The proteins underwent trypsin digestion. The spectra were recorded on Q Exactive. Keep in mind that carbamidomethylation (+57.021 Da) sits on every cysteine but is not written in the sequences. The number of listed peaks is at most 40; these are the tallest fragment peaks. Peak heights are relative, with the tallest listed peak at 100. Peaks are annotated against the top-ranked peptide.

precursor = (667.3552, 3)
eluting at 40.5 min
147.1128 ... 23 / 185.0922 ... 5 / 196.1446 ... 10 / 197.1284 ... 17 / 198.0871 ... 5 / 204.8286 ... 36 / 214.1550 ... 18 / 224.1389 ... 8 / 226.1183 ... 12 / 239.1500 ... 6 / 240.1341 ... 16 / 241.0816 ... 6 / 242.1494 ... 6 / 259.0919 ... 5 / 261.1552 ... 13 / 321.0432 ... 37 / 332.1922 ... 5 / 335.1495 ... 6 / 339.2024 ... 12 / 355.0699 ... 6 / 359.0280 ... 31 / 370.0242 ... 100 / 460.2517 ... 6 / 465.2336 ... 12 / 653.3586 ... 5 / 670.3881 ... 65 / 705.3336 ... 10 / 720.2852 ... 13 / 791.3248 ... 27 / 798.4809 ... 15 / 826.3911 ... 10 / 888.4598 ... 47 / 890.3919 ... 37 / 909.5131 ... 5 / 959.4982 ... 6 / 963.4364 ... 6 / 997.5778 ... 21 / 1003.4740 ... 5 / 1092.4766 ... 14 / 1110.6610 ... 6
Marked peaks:
y1 +K 147.11
y2 +N 261.16
y3 +A 332.19
y4 +Q 460.25
y6 +PL 670.39
y7 +K 798.48
y9 +AQ 997.58
y10 +I 1110.66
b6 720.29
b7 +A 791.32
b8 +V 890.39
b9 +I 1003.47
y6-NH3 653.36
y8-NH3 909.51
b8-CH4SO 826.39
internal PLQ 339.20
First choice: KAM(+15.99)DEEAVIAQKPLQANK (prob. 99%)
PTMs: oxidation on M3
Precursor error: +1.5 ppm
Explained intensity: 39%
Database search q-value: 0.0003
Termini: one end was not made by the enzyme
Residues whose order the peaks leave open: K1-E6, A10-Q11, P13-L14